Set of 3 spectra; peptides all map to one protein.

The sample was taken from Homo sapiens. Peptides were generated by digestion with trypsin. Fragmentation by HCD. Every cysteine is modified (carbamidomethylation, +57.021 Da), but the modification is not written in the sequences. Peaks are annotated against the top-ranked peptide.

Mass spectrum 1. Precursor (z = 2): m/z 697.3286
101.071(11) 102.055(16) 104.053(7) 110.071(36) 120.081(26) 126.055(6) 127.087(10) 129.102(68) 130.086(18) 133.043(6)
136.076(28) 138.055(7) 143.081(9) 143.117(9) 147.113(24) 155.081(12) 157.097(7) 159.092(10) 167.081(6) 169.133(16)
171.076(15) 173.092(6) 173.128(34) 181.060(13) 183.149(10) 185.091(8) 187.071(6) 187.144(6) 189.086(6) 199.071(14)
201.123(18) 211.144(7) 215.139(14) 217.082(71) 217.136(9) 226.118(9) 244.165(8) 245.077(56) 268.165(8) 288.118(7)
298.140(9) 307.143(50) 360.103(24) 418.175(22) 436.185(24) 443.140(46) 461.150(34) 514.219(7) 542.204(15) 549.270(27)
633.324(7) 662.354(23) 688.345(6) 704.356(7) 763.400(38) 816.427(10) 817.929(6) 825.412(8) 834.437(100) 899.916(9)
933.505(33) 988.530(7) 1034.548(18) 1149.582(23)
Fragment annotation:
147.113  y1 +K
307.143  y2 +C
436.185  y3 +E
549.270  y4 +L
662.354  y5 +L
763.400  y6 +T
834.437  y7 +A
933.505  y8 +V
1034.548  y9 +T
1149.582  y10 +D
245.077  b2 +DE
360.103  b3 +D
461.150  b4 +T
129.102  y1-H2O
130.086  y1-NH3
418.175  y3-H2O
816.427  y7-H2O
443.140  b4-H2O
542.204  b5-H2O
217.082  a2
155.081  int. AT-H2O
173.092  int. AT
173.128  int. TV-CO
187.144  int. TL-CO
201.123  int. TV
215.139  int. TL
102.055  imm. E
133.043  imm. C(cam)
Best candidate: DEDTVATLLECK (99%)

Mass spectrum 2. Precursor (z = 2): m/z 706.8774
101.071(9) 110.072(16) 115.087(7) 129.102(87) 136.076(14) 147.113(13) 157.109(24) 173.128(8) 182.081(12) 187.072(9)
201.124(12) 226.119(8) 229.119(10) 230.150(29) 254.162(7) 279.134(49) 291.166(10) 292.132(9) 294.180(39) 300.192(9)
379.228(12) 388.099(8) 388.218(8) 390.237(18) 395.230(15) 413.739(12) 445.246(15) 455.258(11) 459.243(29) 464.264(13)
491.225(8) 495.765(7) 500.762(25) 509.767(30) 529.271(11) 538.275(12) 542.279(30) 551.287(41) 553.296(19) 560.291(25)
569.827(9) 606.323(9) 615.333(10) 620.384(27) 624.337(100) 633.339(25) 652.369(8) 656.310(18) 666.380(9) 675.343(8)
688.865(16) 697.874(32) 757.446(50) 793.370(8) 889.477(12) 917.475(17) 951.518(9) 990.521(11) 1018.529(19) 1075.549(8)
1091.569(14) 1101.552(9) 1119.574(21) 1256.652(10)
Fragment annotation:
294.180  y2 +KF
395.230  y3 +T
656.310  y5 +CT
793.370  y6 +H
1256.652  y11
254.162  b2 +RP
620.384  b6
757.446  b7 +H
379.228  b7++
917.475  b8 +C
459.243  b8++
1018.529  b9 +T
509.767  b9++
1119.574  b10 +T
560.291  b10++
624.337  b11++ +K
500.762  b9-H2O++
1101.552  b10-H2O
551.287  b10-H2O++
615.333  b11-H2O++
697.874  precursor-H2O++
230.150  int. TK
110.072  imm. H
Best candidate: RPPGVLHCTTKF (99%)

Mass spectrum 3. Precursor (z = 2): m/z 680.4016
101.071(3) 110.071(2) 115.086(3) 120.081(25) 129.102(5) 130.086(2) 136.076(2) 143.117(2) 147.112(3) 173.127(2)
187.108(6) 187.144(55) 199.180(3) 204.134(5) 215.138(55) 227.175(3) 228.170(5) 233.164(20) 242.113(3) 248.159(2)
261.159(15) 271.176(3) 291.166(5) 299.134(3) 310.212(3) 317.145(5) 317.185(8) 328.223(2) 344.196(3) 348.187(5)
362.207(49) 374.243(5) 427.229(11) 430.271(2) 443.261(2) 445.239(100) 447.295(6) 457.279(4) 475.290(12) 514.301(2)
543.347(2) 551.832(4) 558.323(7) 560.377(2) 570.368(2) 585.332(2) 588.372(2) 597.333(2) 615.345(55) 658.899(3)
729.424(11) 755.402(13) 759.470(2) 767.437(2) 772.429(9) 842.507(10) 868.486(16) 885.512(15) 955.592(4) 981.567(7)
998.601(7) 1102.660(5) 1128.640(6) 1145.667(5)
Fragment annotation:
147.112  y1 +K
204.134  y2 +G
291.166  y3 +S
348.187  y4 +G
445.239  y5 +P
558.323  y6 +L
615.345  y7 +G
772.429  y8 +R[+0.9840]
885.512  y9 +L
443.261  y9++
998.601  y10 +I
1145.667  y11 +F
215.138  b2 +TL
362.207  b3 +F
475.290  b4 +I
588.372  b5 +L
129.102  y1-H2O
130.086  y1-NH3
187.108  y2-NH3
427.229  y5-H2O
597.333  y7-H2O
755.402  y8-NH3
868.486  y9-NH3
981.567  y10-NH3
1128.640  y11-NH3
344.196  b3-H2O
457.279  b4-H2O
570.368  b5-H2O
187.144  a2
447.295  a4
560.377  a5
199.180  int. IL-CO
227.175  int. IL
233.164  int. LF-CO
242.113  int. PGS
261.159  int. LF
271.176  int. LR[+0.9840]
299.134  int. PGSG
374.243  int. LFI
120.081  imm. F
Best candidate: TLFILR[+0.9840]GLPGSGK (90%)

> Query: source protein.
2',3'-cyclic-nucleotide 3'-phosphodiesterase (CNP, P09543).

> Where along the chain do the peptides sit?
DEDTVATLLECK (39-50), TLFILRGLPGSGK (51-63), RPPGVLHCTTKF (245-256).

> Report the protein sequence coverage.
They cover 9% of the protein, 37 of its 421 residues.